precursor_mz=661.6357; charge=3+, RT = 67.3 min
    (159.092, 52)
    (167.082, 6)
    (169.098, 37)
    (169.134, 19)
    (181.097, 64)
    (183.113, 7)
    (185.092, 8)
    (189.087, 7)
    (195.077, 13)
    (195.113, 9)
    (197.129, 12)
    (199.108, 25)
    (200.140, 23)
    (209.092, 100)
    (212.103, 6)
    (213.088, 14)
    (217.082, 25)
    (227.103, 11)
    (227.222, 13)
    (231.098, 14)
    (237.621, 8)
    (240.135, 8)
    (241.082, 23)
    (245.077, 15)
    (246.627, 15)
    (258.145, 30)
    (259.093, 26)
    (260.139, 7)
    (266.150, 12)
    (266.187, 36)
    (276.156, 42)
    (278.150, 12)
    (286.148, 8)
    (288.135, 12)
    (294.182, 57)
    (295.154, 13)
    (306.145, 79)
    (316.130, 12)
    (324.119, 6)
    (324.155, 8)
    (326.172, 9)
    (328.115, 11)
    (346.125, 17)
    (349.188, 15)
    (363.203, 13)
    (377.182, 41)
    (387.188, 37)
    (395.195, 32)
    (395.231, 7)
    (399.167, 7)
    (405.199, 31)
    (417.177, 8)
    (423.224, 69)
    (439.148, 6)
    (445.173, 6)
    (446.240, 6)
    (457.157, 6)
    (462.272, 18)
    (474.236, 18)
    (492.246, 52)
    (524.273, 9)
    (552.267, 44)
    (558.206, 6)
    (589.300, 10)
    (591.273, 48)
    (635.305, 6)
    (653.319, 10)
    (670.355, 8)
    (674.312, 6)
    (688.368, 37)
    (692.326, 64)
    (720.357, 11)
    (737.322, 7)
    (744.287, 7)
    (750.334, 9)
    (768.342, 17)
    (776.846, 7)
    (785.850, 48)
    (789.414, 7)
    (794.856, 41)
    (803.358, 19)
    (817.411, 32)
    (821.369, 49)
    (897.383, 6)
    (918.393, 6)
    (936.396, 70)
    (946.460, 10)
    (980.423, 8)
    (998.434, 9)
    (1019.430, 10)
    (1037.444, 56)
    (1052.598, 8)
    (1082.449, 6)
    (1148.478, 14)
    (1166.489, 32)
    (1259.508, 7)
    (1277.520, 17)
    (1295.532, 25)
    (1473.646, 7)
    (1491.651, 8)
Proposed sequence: EPPAPPVEETDETWEEK - very high
Modified residues: none | Formula: C87H127N19O34 | Intensity explained: 81% | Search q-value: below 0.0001 | Protein's organism: Danio rerio | Order not shown by the fragments: E1-P2, E16-K17
Explained peaks:
m/z 159.09: W immonium
m/z 169.10: PA internal
m/z 169.13: PV-CO internal
m/z 189.09: TD-CO internal
m/z 195.11: PP internal
m/z 197.13: PV internal
m/z 199.11: a2
m/z 209.09: b2-H2O
m/z 213.09: ET-H2O internal
m/z 217.08: TD internal
m/z 227.10: b2
m/z 231.10: ET internal
m/z 241.08: EE-H2O internal
m/z 245.08: DE internal
m/z 258.15: y2-H2O
m/z 259.09: EE internal
m/z 260.14: TW-CO internal
m/z 266.15: PPA internal
m/z 276.16: y2
m/z 288.14: TW internal
m/z 294.18: PPV internal
m/z 306.15: b3-H2O
m/z 316.13: WE internal
m/z 324.16: b3
m/z 326.17: PVE internal
m/z 328.12: ETD-H2O internal
m/z 346.13: ETD internal
m/z 363.20: PPAP internal
m/z 377.18: b4-H2O
m/z 387.19: y3-H2O
m/z 395.20: b4
m/z 399.17: ETW-H2O internal
m/z 405.20: y3
m/z 417.18: ETW internal
m/z 423.22: PPVE internal
m/z 445.17: WEE internal
m/z 462.27: PAPPV internal
m/z 474.24: b5-H2O
m/z 492.25: b5
m/z 552.27: PPVEE internal
m/z 589.30: b6
m/z 591.27: y4
m/z 653.32: PPVEET internal
m/z 670.36: b7-H2O
m/z 674.31: y5-H2O
m/z 688.37: b7
m/z 692.33: y5
m/z 737.32: y12-H2O++
m/z 785.85: y13-H2O++
m/z 789.41: a8
m/z 794.86: y13++
m/z 803.36: y6-H2O
m/z 817.41: b8
m/z 821.37: y6
m/z 918.39: y7-H2O
m/z 936.40: y7
m/z 946.46: b9
m/z 1019.43: y8-H2O
m/z 1037.44: y8
m/z 1148.48: y9-H2O
m/z 1166.49: y9
m/z 1277.52: y10-H2O
m/z 1295.53: y10
m/z 1473.65: y12-H2O
m/z 1491.65: y12

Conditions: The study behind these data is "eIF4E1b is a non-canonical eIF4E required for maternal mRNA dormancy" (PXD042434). Derived from Danio rerio. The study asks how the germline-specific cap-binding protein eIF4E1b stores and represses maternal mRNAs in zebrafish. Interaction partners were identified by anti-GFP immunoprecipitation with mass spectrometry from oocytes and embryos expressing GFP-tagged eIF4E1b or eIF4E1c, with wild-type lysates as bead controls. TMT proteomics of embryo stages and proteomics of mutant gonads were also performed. For digestion, trypsin was used. Dissociation method: HCD.